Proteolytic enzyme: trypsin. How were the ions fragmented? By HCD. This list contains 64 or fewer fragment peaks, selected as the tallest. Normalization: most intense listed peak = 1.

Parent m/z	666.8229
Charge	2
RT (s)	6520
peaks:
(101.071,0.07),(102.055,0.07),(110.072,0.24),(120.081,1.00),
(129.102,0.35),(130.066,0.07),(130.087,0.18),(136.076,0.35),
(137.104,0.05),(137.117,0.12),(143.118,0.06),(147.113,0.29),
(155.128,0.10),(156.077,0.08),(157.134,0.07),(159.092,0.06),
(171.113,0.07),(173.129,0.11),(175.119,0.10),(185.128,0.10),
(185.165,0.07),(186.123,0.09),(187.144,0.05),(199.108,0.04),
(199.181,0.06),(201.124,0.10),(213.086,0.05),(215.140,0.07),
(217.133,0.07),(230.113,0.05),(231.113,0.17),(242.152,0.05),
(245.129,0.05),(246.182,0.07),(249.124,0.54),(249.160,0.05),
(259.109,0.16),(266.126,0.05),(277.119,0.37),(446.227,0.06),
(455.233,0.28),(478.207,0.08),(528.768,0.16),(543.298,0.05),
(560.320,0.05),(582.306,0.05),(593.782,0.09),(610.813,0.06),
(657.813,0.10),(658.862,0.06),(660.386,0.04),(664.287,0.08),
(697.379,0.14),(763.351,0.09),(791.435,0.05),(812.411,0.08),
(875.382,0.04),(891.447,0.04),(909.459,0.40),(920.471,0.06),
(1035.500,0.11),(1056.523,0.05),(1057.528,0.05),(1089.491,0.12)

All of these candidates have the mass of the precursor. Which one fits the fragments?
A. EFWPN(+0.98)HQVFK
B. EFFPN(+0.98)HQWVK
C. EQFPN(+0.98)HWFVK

It's B: EFFPN(+0.98)HQWVK.

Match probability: 99%
Peak assignments: 147.11 is y1, 246.18 is y2, 560.32 is y4, 697.38 is y5, 812.41 is y6, 909.46 is y7, 455.23 is y7²⁺, 1056.52 is y8, 528.77 is y8²⁺, 277.12 is b2, 129.10 is y1-H2O, 130.09 is y1-NH3, 543.30 is y4-NH3, 259.11 is b2-H2O, 102.06 is a1, 249.12 is a2, 657.81 is p-H2O²⁺, 213.09 is PN(+0.98) internal, 217.13 is FP-CO internal, 245.13 is FP internal, 266.13 is HQ internal, 478.21 is PN(+0.98)HQ internal, 664.29 is PN(+0.98)HQW internal, 763.35 is PN(+0.98)HQWV internal, 101.07 is immonium Q, 110.07 is immonium H, 120.08 is immonium F, 159.09 is immonium W, 1057.53 is y8 isotope